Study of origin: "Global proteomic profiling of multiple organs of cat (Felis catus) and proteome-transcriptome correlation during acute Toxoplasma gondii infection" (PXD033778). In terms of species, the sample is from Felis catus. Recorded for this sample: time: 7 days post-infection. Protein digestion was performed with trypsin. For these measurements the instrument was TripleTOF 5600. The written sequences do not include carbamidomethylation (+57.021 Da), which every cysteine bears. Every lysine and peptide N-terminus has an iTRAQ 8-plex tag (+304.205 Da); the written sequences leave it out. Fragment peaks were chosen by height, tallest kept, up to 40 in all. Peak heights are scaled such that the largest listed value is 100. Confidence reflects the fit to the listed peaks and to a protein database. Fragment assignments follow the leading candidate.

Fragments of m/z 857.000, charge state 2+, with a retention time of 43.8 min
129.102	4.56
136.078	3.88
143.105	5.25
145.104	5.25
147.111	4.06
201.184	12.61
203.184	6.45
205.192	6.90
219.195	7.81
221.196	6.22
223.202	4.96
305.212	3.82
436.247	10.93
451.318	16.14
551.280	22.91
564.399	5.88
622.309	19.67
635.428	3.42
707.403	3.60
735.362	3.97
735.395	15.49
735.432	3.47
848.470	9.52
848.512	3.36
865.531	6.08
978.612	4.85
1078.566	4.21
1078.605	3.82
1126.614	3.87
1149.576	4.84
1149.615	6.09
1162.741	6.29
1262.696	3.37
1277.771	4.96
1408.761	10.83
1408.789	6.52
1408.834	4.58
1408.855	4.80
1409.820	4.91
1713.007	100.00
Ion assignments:
mz,ion
451.318,y1
564.399,y2
635.428,y3
865.531,y5
978.612,y6
1162.741,y8
1277.771,y9
436.247,b1
551.280,b2
622.309,b3
735.395,b4
848.470,b5
1078.566,b7
1149.615,b8
1262.696,b9
848.512,y5-NH3
707.403,a4
1713.007,parent
305.212,cleaved tag
Call: MDAILTEAIK
ID confidence: 0.90
Modifications: only the fixed ones
Calculated mass: 1712.0004 Da
Share of listed intensity explained: 68%
Bond coverage: 8 of 9
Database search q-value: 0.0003
Source protein: Heterochromatin protein 1-binding protein 3 (HP1BP3, A0ABI8A7Z1)
Location: 161-170
Taxon: Felis catus
Precursor neutral mass: 1711.985 Da
Order not shown by the fragments: T6-E7